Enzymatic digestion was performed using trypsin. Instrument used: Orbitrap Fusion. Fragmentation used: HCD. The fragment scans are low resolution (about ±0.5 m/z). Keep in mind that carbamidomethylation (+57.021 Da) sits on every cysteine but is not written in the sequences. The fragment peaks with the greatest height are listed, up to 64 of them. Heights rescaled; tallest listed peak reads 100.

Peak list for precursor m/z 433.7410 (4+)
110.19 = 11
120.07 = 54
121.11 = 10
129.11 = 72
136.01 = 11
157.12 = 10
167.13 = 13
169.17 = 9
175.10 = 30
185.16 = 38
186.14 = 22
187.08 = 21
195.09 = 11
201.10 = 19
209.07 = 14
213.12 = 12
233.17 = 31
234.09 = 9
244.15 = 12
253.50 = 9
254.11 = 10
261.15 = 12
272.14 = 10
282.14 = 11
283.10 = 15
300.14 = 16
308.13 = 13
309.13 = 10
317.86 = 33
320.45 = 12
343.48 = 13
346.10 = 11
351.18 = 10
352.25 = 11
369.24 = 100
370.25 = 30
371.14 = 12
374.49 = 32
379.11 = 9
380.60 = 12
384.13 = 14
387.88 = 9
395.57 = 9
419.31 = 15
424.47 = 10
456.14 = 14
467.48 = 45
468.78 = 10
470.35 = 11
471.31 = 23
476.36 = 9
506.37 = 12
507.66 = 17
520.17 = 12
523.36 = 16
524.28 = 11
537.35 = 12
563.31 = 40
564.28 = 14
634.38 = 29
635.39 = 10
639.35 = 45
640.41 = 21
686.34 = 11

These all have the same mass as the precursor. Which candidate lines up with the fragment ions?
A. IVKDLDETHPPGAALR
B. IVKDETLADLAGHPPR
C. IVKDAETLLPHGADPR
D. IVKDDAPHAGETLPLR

Answer: B, IVKDETLADLAGHPPR.

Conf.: 0.99
Peaks accounted for:
immonium H	110.19
y1	175.10
a2	185.16
b2	213.12
y2	272.14
y6^2+	317.86
y3	369.24
y3 M+1	370.25
y7^2+	374.49
y9^2+	467.48
y4	506.37
y5	563.31
y5 M+1	564.28
y6	634.38
y6 M+1	635.39
b6	686.34